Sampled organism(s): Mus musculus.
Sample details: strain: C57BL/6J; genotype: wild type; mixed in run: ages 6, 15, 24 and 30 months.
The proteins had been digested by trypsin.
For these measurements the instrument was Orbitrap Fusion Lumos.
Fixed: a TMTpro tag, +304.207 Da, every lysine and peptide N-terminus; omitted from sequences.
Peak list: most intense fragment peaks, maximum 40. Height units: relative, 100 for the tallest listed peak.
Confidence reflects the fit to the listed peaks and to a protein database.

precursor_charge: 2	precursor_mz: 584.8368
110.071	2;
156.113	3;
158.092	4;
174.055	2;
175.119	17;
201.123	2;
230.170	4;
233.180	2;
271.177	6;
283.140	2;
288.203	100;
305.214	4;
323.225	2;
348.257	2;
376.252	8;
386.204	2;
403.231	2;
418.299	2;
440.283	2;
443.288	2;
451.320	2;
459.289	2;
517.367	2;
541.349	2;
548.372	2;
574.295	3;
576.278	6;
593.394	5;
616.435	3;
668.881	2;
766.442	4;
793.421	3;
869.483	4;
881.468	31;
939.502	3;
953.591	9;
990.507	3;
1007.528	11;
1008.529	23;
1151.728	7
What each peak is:
- 175.119: y1
- 288.203: y2
- 403.231: y3
- 793.421: y6
- 376.252: b1
- 766.442: b4
- 881.468: b5
- 158.092: y1-NH3
- 271.177: y2-NH3
- 386.204: y3-NH3
- 576.278: y4-NH3
- 459.289: b2-H2O
- 348.257: a1
- 548.372: a3
- 201.123: int(TV)
- 305.214: tag ion
Proposed peptide: ATVW(kyn)DLR
How sure: strong, 90%
Modified residues: oxidation to kynurenine on W4 | Formula: C46[13C]7H86N12[15N]2O15 | Theoretical neutral mass: 1167.6573 Da | Precursor mass error: +1.5 ppm | Share of listed intensity explained: 66% | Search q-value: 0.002 | Protein match: Protein transport protein Sec31A (Sec31a, Q3UPL0) | Protein positions: 193-199 | Taxon: Mus musculus | Neutral mass: 1167.659 Da | Stretches of unproven order: T2-W4